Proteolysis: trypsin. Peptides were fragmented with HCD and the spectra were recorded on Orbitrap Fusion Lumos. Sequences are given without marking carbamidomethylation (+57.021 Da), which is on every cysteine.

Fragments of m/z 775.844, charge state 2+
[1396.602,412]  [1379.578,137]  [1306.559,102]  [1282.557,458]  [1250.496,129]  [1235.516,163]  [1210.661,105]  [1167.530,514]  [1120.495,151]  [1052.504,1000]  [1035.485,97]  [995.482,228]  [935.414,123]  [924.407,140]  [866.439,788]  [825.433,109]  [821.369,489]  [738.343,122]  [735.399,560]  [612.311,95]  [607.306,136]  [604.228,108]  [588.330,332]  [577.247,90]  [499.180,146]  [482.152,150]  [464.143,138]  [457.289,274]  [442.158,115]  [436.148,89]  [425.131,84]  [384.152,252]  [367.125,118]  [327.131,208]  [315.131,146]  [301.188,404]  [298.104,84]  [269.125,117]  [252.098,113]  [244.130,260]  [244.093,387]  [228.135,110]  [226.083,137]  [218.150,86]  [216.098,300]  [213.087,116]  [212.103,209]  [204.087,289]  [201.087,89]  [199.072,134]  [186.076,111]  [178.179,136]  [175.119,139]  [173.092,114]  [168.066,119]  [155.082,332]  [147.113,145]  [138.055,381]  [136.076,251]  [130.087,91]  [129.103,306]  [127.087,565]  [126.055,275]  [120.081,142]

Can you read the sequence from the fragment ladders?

The precursor, m/z 775.844 with charge state 2+, has neutral mass 1549.673 Da.

y series (read from the C-terminus; start 19.018, water plus a proton):
y1 147.113: +128.095 = K
y3 301.188: +154.075 = a gap consistent with G + P
y4 457.289: +156.101 = R
y5 588.330: +131.041 = M
y6 735.399: +147.069 = F
y7 866.439: +131.040 = M
y8 995.482: +129.043 = E
y9 1052.504: +57.022 = G
y10 1167.530: +115.026 = D
y11 1282.557: +115.027 = D
y12 1396.602: +114.045 = N
The gap from the last y ion to the whole peptide (MH+) is 154.08, which corresponds to a gap consistent with G + P

Beginning at a proton (1.007), read the b ions from the N-terminus:
b2 155.082: +154.075 = a gap consistent with G + P
b3 269.125: +114.043 = N
b4 384.152: +115.027 = D
b5 499.180: +115.028 = D
b ion 1250.496: +751.316 = a gap of unknown composition
Subtract the last b ion from the whole peptide (MH+, less water): 282.17 = a gap of unknown composition

So far the sequence reads {154.075}NDDGEMFMR{154.075}K, with masses in place of the unread parts.

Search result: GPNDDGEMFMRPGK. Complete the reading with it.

- GP: calculated 154.074, observed 154.075
- PG: calculated 154.074, observed 154.075
Whole peptide: calculated 1549.665 Da, measured 1549.673.

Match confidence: very high
Fragment assignments:
immonium F	120.081
a2	127.087
y1-H2O	129.103
y1-NH3	130.087
y1	147.113
b2	155.082
int. PN	212.103
b3-NH3	252.098
b3	269.125
y3	301.188
int. PND	327.131
b4-NH3	367.125
b4	384.152
int. PNDD	442.158
y4	457.289
b5-NH3	482.152
b5	499.180
y5	588.330
y6	735.399
y7	866.439
y8	995.482
y9-NH3	1035.485
y9	1052.504
y10	1167.530
b11	1250.496
y11	1282.557
y12-NH3	1379.578
y12	1396.602